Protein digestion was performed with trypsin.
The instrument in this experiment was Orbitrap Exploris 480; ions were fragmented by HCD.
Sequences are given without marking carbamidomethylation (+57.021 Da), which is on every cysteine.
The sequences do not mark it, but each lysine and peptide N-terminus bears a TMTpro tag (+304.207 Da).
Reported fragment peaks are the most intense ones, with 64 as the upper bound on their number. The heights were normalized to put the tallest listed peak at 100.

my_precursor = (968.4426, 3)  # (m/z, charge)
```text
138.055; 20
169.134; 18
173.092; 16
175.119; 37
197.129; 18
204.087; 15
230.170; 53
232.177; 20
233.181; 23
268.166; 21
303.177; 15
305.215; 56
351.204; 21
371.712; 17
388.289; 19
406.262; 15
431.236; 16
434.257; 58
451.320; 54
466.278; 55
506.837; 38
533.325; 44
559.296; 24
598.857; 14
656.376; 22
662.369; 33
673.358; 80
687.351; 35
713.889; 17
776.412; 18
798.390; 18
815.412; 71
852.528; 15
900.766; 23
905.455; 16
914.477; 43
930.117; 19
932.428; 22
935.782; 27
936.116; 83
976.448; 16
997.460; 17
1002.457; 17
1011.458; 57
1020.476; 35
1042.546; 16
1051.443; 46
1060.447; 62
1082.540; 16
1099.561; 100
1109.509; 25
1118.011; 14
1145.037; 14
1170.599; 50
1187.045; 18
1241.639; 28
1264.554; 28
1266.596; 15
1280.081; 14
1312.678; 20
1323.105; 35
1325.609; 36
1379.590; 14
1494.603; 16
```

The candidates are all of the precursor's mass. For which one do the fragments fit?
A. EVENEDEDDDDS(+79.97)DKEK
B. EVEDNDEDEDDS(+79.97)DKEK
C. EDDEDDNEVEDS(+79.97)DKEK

Final answer: A, EVENEDEDDDDS(+79.97)DKEK. Matching the b and y ions to the spectrum gives 11 for A, 7 for B and 4 for C.

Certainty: 0.99
Marked peaks: 305.215: whole tag, 406.262: a1+, 434.257: b1+, 451.320: y1+, 506.837: y3++, 533.325: b2+, 598.857: y5-H3PO4++, 656.376: y6-H3PO4++, 662.369: b3+, 713.889: y7-H3PO4++, 776.412: b4+, 905.455: b5+, 935.782: prec-H3PO4+++, 936.116: prec-H3PO4+++ isotope, 1020.476: b6+, 1264.554: b8+, 1379.590: b9+, 1494.603: b10+